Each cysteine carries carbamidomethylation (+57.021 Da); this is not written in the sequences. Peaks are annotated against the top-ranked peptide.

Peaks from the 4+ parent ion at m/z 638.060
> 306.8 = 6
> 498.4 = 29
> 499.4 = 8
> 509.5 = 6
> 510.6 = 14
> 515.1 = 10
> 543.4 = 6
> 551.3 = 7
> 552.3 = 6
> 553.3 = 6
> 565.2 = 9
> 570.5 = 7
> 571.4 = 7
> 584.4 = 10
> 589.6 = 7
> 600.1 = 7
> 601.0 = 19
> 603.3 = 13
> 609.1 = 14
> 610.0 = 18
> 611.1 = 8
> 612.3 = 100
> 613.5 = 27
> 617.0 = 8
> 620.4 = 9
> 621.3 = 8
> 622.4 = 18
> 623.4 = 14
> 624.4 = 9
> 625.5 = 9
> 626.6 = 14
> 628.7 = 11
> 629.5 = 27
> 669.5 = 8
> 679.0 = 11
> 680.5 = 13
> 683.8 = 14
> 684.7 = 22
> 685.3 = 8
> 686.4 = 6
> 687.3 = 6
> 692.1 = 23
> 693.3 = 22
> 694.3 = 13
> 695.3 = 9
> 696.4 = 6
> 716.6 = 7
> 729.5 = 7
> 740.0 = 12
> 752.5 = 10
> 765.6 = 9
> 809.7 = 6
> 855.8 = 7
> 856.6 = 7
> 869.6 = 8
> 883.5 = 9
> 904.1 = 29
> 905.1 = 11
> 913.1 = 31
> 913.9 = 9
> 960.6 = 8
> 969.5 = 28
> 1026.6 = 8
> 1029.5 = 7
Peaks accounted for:
- y4, 498.4
- y5, 612.3
- y5 2+, 306.8
- y12 2+, 692.1
- y13 2+, 765.6
- y17 3+, 625.5
- b10 2+, 584.4
- b12 2+, 669.5
- b15 2+, 869.6
- b16 2+, 913.1
- b16 3+, 609.1
- b17 2+, 969.5
- b18 2+, 1026.6
- b9 2+ or y13 3+, 510.6
- y4 M+1, 499.4
- y5 M+1, 613.5
Peptide: YNHFNDGGDFGLREDSINPLLR (confidence 90%)
Modifications: none | Formula: C112H165N33O36 | Theoretical neutral mass: 2548.2095 Da | Intensity explained: 39% | Backbone bonds with an ion: 8 of 21 | Order not fixed by the main ion series: Y1-N5, D6-D9, G11-L12, R13-D15, P19-R22

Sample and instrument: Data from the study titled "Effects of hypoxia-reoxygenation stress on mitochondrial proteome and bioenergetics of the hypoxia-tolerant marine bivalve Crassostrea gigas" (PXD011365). Organism: Magallana gigas. Sample conditions: material: gill mitochondria; extract: phosphoprotein-enriched mitochondrial proteins. The proteins underwent trypsin digestion. The fragment scans are low resolution (about ±0.5 m/z).